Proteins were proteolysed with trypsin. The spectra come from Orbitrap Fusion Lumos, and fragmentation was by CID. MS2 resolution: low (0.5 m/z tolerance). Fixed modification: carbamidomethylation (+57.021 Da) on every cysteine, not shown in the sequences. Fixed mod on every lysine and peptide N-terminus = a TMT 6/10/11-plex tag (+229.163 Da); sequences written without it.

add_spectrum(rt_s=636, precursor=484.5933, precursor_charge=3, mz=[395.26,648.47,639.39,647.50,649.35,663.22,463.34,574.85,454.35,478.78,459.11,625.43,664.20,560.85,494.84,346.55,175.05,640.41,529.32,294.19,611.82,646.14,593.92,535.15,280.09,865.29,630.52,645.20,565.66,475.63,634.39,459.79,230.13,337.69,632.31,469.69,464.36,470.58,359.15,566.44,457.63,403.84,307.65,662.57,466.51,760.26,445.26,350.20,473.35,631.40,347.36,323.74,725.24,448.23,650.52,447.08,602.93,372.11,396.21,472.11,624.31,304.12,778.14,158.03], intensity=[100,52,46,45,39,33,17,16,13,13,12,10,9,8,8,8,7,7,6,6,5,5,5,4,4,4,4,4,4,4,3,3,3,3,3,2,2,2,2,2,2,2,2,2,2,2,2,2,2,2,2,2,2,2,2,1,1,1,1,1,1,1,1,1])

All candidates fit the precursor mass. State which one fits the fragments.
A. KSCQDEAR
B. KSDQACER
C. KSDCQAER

B, i.e. KSDQACER. Matched fragment ions of the b and y series: 6 for A, 14 for B and 11 for C.

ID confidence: near certain, 99%
Fragment matches: 395.26 b3++; 639.39 b7++; 663.22 y5; 574.85 b6++; 478.78 prec-H2O+++; 459.11 b4++; 664.20 y5 13C; 494.84 b5++; 175.05 y1; 294.19 b1++; 535.15 y4; 865.29 y7; 337.69 b2++